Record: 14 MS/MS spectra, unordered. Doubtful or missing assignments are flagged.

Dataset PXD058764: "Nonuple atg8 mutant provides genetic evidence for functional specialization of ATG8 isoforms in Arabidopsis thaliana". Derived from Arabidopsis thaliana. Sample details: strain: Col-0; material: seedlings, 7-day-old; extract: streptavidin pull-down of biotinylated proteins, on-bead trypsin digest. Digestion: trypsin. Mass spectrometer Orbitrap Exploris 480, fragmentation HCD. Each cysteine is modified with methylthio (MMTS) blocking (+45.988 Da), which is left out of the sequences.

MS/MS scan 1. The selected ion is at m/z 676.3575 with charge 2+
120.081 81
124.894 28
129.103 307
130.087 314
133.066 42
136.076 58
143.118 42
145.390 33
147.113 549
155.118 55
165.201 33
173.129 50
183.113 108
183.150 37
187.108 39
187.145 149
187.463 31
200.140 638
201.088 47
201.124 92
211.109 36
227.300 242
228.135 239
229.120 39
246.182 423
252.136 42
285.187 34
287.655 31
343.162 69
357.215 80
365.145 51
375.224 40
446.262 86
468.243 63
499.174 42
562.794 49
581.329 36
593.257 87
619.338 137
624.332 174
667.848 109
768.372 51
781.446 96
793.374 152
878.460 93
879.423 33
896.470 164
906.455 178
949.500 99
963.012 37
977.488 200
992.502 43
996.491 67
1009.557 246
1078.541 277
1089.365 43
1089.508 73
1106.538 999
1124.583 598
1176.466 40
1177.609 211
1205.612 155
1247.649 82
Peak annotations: 147.113 is y(1) +K, 246.182 is y(2) +V, 375.224 is y(3) +E, 446.262 is y(4) +A, 896.470 is y(8), 1009.557 is y(9) +L, 1124.583 is y(10) +D, 562.794 is y(10)++, 619.338 is y(11)++ +L, 228.135 is b(2) +NL, 343.162 is b(3) +D, 593.257 is b(5) +LD[+21.9819], 793.374 is b(7) +SI, 906.455 is b(8) +I, 977.488 is b(9) +A, 1106.538 is b(10) +E, 1205.612 is b(11) +V, 129.103 is y(1)-H2O, 130.087 is y(1)-NH3, 357.215 is y(3)-H2O, 878.460 is y(8)-H2O, 211.109 is b(2)-NH3, 1089.508 is b(10)-NH3, 200.140 is a(2), 949.500 is a(9), 1078.541 is a(10), 1177.609 is a(11), 667.848 is parent-NH3++, 173.129 is int SI-CO, 183.113 is int SI-H2O, 201.088 is int AE, 201.124 is int SI, 229.120 is int LD
Suggested sequence: NLDLDSIIAEVK with a sodium ion in place of a proton (+21.982 Da) (unlocalised)
Conf.: highly likely

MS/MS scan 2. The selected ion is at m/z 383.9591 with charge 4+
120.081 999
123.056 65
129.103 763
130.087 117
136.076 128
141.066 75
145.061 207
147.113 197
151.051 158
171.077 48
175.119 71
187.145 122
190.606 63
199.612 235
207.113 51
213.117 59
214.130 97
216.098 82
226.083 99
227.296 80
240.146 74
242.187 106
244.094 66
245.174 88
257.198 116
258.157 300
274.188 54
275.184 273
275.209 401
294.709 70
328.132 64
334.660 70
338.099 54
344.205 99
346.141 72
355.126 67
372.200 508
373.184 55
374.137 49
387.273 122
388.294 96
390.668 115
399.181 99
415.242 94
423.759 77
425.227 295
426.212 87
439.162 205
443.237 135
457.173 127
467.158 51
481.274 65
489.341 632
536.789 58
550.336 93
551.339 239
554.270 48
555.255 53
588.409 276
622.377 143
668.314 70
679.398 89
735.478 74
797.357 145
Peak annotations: 147.113 is y(1) +K, 275.209 is y(2) +K, 388.294 is y(3) +I, 489.341 is y(4) +T, 245.174 is y(4)++, 588.409 is y(5) +V, 294.709 is y(5)++, 735.478 is y(6) +F, 481.274 is y(8)++ +N[-17.0265]E, 258.157 is b(2) +RT, 372.200 is b(3) +N, 443.237 is b(4) +A, 129.103 is y(1)-H2O, 130.087 is y(1)-NH3, 257.198 is y(2)-H2O, 423.759 is y(7)-H2O++, 536.789 is y(9)-H2O++, 240.146 is b(2)-H2O, 425.227 is b(4)-H2O, 426.212 is b(4)-NH3, 213.117 is b(4)-H2O++, 554.270 is b(5)-H2O, 555.255 is b(5)-NH3, 390.668 is b(7)-H2O++, 344.205 is a(3), 415.242 is a(4), 216.098 is int TN, 242.187 is int IK, 374.137 is int N[-17.0265]EF, 120.081 is F immonium
Suggested sequence: RTNAEN[-17.0265]EFVTIKK
Conf.: about even

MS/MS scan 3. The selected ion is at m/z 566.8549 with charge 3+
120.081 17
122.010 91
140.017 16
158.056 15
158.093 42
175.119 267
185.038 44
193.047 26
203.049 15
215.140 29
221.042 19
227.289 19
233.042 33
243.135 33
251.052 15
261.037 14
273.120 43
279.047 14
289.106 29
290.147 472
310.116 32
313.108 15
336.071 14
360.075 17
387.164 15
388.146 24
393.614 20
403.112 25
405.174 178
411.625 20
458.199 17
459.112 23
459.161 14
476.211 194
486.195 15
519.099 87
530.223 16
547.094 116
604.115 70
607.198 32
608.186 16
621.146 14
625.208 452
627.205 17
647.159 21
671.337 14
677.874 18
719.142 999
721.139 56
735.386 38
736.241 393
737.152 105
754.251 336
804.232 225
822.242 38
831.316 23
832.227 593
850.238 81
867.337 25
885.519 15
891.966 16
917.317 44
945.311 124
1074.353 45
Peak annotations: 175.119 is y(1) +R, 290.147 is y(2) +D, 405.174 is y(3) +D, 476.211 is y(4) +A, 625.208 is y(5) +C, 313.108 is y(5)++, 736.241 is y(6) +E[-18.0106], 279.047 is b(2) +EC, 737.152 is b(6), 850.238 is b(7) +L, 1074.353 is b(9) +LE[-18.0106], 158.093 is y(1)-NH3, 273.120 is y(2)-NH3, 387.164 is y(3)-H2O, 388.146 is y(3)-NH3, 458.199 is y(4)-H2O, 607.198 is y(5)-H2O, 608.186 is y(5)-NH3, 831.316 is y(7)-H2O, 261.037 is b(2)-H2O, 547.094 is b(4)-H2O, 604.115 is b(5)-H2O, 719.142 is b(6)-H2O, 360.075 is b(6)-H2O++, 832.227 is b(7)-H2O, 945.311 is b(8)-H2O, 251.052 is a(2), 822.242 is a(7), 193.047 is int CA-CO, 221.042 is int CA, 310.116 is int HGD, 336.071 is int CAD, 459.112 is int CHGD
Suggested sequence: ECCHGDLLE[-18.0106]CADDR
Conf.: more likely than not
Next best: ECCHGD[-18.0106]LLECADDR (less likely)

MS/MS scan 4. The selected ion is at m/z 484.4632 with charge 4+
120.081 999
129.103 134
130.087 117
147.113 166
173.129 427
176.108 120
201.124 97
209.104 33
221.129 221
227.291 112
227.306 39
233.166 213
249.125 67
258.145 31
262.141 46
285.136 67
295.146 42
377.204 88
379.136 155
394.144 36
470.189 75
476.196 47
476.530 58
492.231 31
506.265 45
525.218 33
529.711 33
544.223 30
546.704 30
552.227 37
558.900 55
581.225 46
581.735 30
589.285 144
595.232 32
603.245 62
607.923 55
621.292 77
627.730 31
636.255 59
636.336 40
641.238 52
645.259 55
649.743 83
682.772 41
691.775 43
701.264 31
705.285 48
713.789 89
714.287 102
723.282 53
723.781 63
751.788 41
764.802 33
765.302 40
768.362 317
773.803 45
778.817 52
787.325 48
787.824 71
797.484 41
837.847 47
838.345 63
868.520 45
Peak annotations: 147.113 is y(1) +K, 377.204 is y(3) +TE, 492.231 is y(4) +D, 589.285 is y(5) +P, 295.146 is y(5)++, 645.259 is y(11)++, 713.789 is y(12)++ +H, 476.196 is y(12)+++, 787.325 is y(13)++ +F, 525.218 is y(13)+++, 837.847 is y(14)++ +T, 558.900 is y(14)+++, 607.923 is y(15)+++ +F, 129.103 is y(1)-H2O, 130.087 is y(1)-NH3, 258.145 is y(2)-H2O, 636.255 is y(11)-H2O++, 778.817 is y(13)-NH3++, 233.166 is a(2), 209.104 is int HA, 221.129 is int FT-CO, 249.125 is int FT, 285.136 is int FH, 120.081 is F immonium, 476.530 is y(12)+++ isotope, 714.287 is y(12)++ isotope, 787.824 is y(13)++ isotope, 838.345 is y(14)++ isotope
Suggested sequence: LFTFHADICTLPDTEK with a calcium ion in place of two protons (+37.947 Da); the site is not settled
Conf.: highly likely

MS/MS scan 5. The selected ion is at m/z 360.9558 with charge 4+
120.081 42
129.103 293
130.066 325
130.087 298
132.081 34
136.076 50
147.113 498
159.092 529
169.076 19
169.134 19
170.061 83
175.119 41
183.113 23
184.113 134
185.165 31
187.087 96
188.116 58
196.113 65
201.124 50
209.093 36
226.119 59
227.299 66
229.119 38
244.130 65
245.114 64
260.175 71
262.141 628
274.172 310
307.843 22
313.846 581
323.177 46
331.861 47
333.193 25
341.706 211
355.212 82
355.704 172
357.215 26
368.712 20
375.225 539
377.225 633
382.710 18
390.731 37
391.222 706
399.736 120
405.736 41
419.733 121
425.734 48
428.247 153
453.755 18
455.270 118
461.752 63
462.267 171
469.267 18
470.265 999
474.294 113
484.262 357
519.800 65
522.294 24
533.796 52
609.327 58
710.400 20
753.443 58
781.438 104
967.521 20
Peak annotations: 147.113 is y(1) +K, 262.141 is y(2) +D, 375.225 is y(3) +L, 188.116 is y(3)++, 474.294 is y(4) +V, 274.172 is b(4)++, 710.400 is b(5) +Y, 355.704 is b(5)++, 781.438 is b(6) +A, 391.222 is b(6)++, 967.521 is b(7) +W, 484.262 is b(7)++, 323.177 is b(7)+++, 533.796 is b(8)++ +V, 129.103 is y(1)-H2O, 130.087 is y(1)-NH3, 244.130 is y(2)-H2O, 245.114 is y(2)-NH3, 357.215 is y(3)-H2O, 382.710 is b(6)-NH3++, 753.443 is a(6), 201.124 is int LD-CO, 229.119 is int LD, 120.081 is F immonium, 136.076 is Y immonium, 159.092 is W immonium
Suggested sequence: RSFK[+28.0313]YAWVLDK
Conf.: about even
Next best: R[+28.0313]SFKYAWVLDK (less likely)

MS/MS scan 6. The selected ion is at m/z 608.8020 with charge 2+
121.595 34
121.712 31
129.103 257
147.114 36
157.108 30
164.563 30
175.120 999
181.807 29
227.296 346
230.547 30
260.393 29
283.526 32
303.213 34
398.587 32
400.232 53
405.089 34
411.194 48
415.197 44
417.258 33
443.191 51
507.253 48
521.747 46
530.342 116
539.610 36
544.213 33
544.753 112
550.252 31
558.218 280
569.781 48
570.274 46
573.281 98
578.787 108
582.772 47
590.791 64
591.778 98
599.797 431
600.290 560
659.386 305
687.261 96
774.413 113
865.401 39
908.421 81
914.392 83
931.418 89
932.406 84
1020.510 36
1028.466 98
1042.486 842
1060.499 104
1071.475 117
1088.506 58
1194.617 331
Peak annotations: 175.120 is y(1) +R, 303.213 is y(2) +K, 417.258 is y(3) +N, 530.342 is y(4) +I, 659.386 is y(5) +E, 774.413 is y(6) +D, 1088.506 is y(8) +YE[+21.9819], 544.753 is y(8)++, 443.191 is b(3) +KYE[+21.9819], 558.218 is b(4) +D, 687.261 is b(5) +E, 914.392 is b(7) +IN, 1042.486 is b(8) +K, 521.747 is b(8)++, 157.108 is y(1)-H2O, 400.232 is y(3)-NH3, 1071.475 is y(8)-NH3, 415.197 is a(3), 599.797 is parent-H2O++, 600.290 is parent-NH3++
Suggested sequence: KYEDEINKR, carrying a sodium ion in place of a proton (+21.982 Da) at an undetermined site
Conf.: highly likely

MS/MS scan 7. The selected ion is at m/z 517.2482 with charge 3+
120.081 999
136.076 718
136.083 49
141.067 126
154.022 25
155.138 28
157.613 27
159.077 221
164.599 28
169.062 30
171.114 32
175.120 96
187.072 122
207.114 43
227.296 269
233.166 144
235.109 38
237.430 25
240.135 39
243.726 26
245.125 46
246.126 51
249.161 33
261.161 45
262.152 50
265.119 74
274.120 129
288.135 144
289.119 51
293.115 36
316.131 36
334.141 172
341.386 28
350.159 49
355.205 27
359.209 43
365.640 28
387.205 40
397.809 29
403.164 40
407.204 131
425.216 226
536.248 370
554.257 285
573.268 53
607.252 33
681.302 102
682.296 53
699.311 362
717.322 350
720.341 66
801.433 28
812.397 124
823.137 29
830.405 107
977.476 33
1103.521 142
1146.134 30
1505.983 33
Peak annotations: 175.120 is y(1) +R, 262.152 is y(2) +S, 425.216 is y(3) +Y, 536.248 is y(4) +E[-18.0106], 699.311 is y(5) +Y, 350.159 is y(5)++, 812.397 is y(6) +L, 1103.521 is y(9) +GSF, 187.072 is b(2) +DA, 334.141 is b(3) +F, 245.125 is y(2)-NH3, 407.204 is y(3)-H2O, 681.302 is y(5)-H2O, 169.062 is b(2)-H2O, 316.131 is b(3)-H2O, 573.268 is b(6)-H2O, 720.341 is b(7)-H2O, 159.077 is a(2), 171.114 is int LG, 207.114 is int SF-CO, 233.166 is int FL-CO, 235.109 is int SF, 261.161 is int FL, 120.081 is F immonium, 136.076 is Y immonium
Suggested sequence: DAFLGSFLYE[-18.0106]YSR
Conf.: more likely than not
Next best: DAFLGS[-18.0106]FLYEYSR (less likely)

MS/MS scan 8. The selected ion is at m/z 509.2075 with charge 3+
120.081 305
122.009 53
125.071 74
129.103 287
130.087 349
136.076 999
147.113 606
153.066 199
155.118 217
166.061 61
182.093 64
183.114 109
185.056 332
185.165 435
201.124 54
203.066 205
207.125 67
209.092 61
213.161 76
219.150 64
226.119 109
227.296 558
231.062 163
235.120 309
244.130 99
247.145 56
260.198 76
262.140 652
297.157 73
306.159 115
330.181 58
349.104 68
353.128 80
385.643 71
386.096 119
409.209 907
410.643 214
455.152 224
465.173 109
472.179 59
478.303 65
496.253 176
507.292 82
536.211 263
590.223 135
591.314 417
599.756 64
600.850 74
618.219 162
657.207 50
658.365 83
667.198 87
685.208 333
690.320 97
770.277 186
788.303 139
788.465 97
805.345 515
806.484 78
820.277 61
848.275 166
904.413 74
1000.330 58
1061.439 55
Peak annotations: 147.113 is y(1) +K, 262.140 is y(2) +D, 409.209 is y(3) +F, 591.314 is y(5) +T[-18.0106]V, 1061.439 is y(9), 599.756 is y(10)++ +H, 231.062 is b(2) +DD, 465.173 is b(4) +PH, 536.211 is b(5) +A, 685.208 is b(6) +C, 848.275 is b(7) +Y, 129.103 is y(1)-H2O, 130.087 is y(1)-NH3, 244.130 is y(2)-H2O, 667.198 is b(6)-H2O, 1000.330 is b(9)-H2O, 203.066 is a(2), 820.277 is a(7), 155.118 is int T[-18.0106]V-CO, 183.114 is int T[-18.0106]V, 207.125 is int PH-CO, 219.150 is int VF-CO, 235.120 is int PH, 247.145 is int VF, 306.159 is int PHA, 330.181 is int T[-18.0106]VF, 455.152 is int PHAC, 618.219 is int PHACY, 120.081 is F immonium, 136.076 is Y immonium
Suggested sequence: DDPHACYST[-18.0106]VFDK
Conf.: highly likely

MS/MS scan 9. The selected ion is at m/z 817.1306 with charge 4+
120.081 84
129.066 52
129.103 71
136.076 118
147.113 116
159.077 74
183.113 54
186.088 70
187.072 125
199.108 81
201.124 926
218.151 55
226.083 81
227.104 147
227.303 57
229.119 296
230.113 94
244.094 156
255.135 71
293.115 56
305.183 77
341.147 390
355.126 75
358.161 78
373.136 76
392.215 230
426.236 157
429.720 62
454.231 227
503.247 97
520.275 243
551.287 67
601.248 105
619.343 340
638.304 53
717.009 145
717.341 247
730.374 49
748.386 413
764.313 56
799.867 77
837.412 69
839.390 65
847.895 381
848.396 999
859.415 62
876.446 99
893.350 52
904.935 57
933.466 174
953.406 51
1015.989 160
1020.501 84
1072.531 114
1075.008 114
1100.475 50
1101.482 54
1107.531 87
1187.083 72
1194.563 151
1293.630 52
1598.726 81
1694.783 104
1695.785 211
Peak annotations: 147.113 is y(1) +K, 218.151 is y(2) +A, 305.183 is y(3) +S, 392.215 is y(4) +S, 520.275 is y(5) +Q, 619.343 is y(6) +V, 748.386 is y(7) +E, 876.446 is y(8) +Q, 933.466 is y(9) +G, 1020.501 is y(10) +S, 1107.531 is y(11) +S, 1194.563 is y(12) +S, 1293.630 is y(13) +V, 1015.989 is y(19)++, 1072.531 is y(20)++ +I, 1187.083 is y(22)++ +TQ, 229.119 is b(2) +DI, 358.161 is b(3) +E, 601.248 is b(5) +N[+0.9840]Q, 764.313 is b(6) +Y, 893.350 is b(7) +E, 129.103 is y(1)-H2O, 503.247 is y(5)-NH3, 730.374 is y(7)-H2O, 859.415 is y(8)-NH3, 429.720 is y(8)-H2O++, 201.124 is a(2), 159.077 is int SA, 186.088 is int GQ, 230.113 is int TQ, 244.094 is int N[+0.9840]Q, 293.115 is int YE, 355.126 is int EN[+0.9840]Q-H2O, 373.136 is int EN[+0.9840]Q, 136.076 is Y immonium
Suggested sequence: DIEN[+0.9840]QYETQITQIEHEVSSSGQEVQSSAK
Conf.: about even
Next best: DIENQ[+0.9840]YETQITQIEHEVSSSGQEVQSSAK (less likely)

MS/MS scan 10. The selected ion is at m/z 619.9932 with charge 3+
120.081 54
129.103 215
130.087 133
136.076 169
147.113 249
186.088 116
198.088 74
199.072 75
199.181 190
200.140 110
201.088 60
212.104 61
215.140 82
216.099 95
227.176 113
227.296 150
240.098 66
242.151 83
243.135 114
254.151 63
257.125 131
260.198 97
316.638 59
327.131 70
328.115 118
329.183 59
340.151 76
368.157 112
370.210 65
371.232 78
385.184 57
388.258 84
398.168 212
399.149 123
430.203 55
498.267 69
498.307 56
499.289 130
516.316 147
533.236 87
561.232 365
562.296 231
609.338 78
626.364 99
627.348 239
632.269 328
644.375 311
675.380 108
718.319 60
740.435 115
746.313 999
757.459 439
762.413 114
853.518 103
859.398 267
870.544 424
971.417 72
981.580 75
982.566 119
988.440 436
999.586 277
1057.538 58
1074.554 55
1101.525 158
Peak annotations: none
Suggested sequence: no peptide assigned

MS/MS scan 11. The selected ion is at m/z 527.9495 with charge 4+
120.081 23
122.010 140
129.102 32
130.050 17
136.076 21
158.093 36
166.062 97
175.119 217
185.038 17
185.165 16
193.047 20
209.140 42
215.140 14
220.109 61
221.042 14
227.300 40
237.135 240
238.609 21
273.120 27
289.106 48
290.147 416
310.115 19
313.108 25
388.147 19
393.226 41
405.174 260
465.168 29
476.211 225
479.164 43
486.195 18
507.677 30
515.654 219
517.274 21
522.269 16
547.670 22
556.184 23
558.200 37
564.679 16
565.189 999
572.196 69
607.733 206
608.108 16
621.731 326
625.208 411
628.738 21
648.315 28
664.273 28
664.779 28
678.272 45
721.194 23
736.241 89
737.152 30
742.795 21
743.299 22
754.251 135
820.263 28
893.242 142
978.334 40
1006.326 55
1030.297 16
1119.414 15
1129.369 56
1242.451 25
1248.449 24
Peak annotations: 175.119 is y(1) +R, 290.147 is y(2) +D, 405.174 is y(3) +D, 476.211 is y(4) +A, 238.609 is y(4)++, 625.208 is y(5) +C, 313.108 is y(5)++, 754.251 is y(6) +E, 237.135 is b(2) +VH, 393.226 is b(3) +K[+27.9949], 522.269 is b(4) +E, 820.263 is b(6) +CC, 479.164 is b(7)++ +H, 507.677 is b(8)++ +G, 1129.369 is b(9) +D, 565.189 is b(9)++, 1242.451 is b(10) +L, 621.731 is b(10)++, 678.272 is b(11)++ +L, 742.795 is b(12)++ +E, 158.093 is y(1)-NH3, 273.120 is y(2)-NH3, 388.147 is y(3)-NH3, 736.241 is y(6)-H2O, 556.184 is b(9)-H2O++, 209.140 is a(2), 193.047 is int CA-CO, 221.042 is int CA, 310.115 is int HGD, 572.196 is int HK[+27.9949]EC, 743.299 is b(12)++ isotope
Suggested sequence: VHK[+27.9949]ECCHGDLLECADDR
Conf.: highly likely

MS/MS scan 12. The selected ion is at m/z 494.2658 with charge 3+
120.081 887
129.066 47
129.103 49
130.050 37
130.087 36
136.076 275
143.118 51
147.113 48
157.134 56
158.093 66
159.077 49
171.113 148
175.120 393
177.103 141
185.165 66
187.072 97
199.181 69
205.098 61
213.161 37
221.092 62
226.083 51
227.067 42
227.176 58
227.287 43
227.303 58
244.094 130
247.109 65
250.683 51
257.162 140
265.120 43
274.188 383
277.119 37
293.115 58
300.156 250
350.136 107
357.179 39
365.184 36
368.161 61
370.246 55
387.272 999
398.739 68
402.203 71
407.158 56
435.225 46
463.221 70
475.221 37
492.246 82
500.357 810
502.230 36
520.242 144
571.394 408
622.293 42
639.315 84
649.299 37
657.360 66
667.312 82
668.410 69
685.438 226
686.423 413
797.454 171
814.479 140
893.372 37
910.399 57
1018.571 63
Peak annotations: 175.120 is y(1) +R, 274.188 is y(2) +V, 387.272 is y(3) +I, 500.357 is y(4) +L, 250.683 is y(4)++, 571.394 is y(5) +A, 686.423 is y(6) +N[+0.9840], 814.479 is y(7) +Q, 1018.571 is y(9) +GF, 171.113 is b(2) +LG, 300.156 is b(3) +E, 463.221 is b(4) +Y, 520.242 is b(5) +G, 667.312 is b(6) +F, 910.399 is b(8) +QN[+0.9840], 158.093 is y(1)-NH3, 257.162 is y(2)-NH3, 370.246 is y(3)-NH3, 797.454 is y(7)-NH3, 502.230 is b(5)-H2O, 649.299 is b(6)-H2O, 893.372 is b(8)-NH3, 143.118 is a(2), 435.225 is a(4), 492.246 is a(5), 639.315 is a(6), 159.077 is int GE-CO, 177.103 is int GF-CO, 185.165 is int IV-CO, 187.072 is int GE, 199.181 is int LI-CO, 205.098 is int GF, 213.161 is int IV, 221.092 is int YG, 227.176 is int LI, 244.094 is int QN[+0.9840], 265.120 is int EY-CO, 293.115 is int EY, 350.136 is int GEY, 368.161 is int YGF, 407.158 is int GEYG, 120.081 is F immonium, 136.076 is Y immonium
Suggested sequence: LGEYGFQN[+0.9840]ALIVR
Conf.: highly likely
Next best: LGEYGFQ[+0.9840]NALIVR (less likely)

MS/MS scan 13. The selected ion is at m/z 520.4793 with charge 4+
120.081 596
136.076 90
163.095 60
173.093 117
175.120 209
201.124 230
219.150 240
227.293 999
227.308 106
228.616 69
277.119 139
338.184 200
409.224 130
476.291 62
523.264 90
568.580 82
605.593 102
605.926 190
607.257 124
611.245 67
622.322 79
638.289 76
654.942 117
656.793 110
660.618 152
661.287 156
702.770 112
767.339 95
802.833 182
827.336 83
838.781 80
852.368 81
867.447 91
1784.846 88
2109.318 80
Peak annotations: 175.120 is y(1) +R, 338.184 is y(2) +Y, 409.224 is y(3) +A, 523.264 is y(4) +N, 638.289 is y(5) +D, 767.339 is y(6) +E, 702.770 is y(12)++, 802.833 is y(14)++ +SL, 852.368 is y(15)++ +V, 219.150 is a(2), 120.081 is F immonium, 136.076 is Y immonium
Suggested sequence: VFEVSLADLQGDEDNAYR with a calcium ion in place of two protons (+37.947 Da) (unlocalised)
Conf.: highly likely

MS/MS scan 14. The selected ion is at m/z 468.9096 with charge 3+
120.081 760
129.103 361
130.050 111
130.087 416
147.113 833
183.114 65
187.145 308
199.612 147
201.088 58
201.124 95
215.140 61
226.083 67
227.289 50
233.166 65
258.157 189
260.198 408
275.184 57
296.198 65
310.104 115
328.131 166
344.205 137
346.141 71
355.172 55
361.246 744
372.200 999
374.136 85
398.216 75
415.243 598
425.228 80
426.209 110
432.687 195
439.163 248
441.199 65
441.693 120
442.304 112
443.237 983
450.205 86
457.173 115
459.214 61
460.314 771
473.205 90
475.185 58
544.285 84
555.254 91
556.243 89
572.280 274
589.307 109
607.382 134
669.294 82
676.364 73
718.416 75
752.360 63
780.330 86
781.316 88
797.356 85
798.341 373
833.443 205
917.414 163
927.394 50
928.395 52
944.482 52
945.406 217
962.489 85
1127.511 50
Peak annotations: 147.113 is y(1) +K, 260.198 is y(2) +I, 361.246 is y(3) +T, 460.314 is y(4) +V, 607.382 is y(5) +F, 833.443 is y(7) +N[-17.0265]E, 962.489 is y(8) +E, 258.157 is b(2) +RT, 372.200 is b(3) +N, 443.237 is b(4) +A, 572.280 is b(5) +E, 669.294 is b(6) +N[-17.0265], 798.341 is b(7) +E, 945.406 is b(8) +F, 473.205 is b(8)++, 129.103 is y(1)-H2O, 130.087 is y(1)-NH3, 442.304 is y(4)-H2O, 718.416 is y(6)-H2O, 944.482 is y(8)-H2O, 355.172 is b(3)-NH3, 425.228 is b(4)-H2O, 426.209 is b(4)-NH3, 555.254 is b(5)-NH3, 780.330 is b(7)-H2O, 781.316 is b(7)-NH3, 927.394 is b(8)-H2O, 1127.511 is b(10)-H2O, 344.205 is a(3), 415.243 is a(4), 544.285 is a(5), 917.414 is a(8), 183.114 is int VT-H2O, 187.145 is int TI-CO, 201.088 is int AE, 201.124 is int VT, 215.140 is int TI, 374.136 is int N[-17.0265]EF, 120.081 is F immonium, 928.395 is b(8)-H2O isotope
Suggested sequence: RTNAEN[-17.0265]EFVTIK
Conf.: more likely than not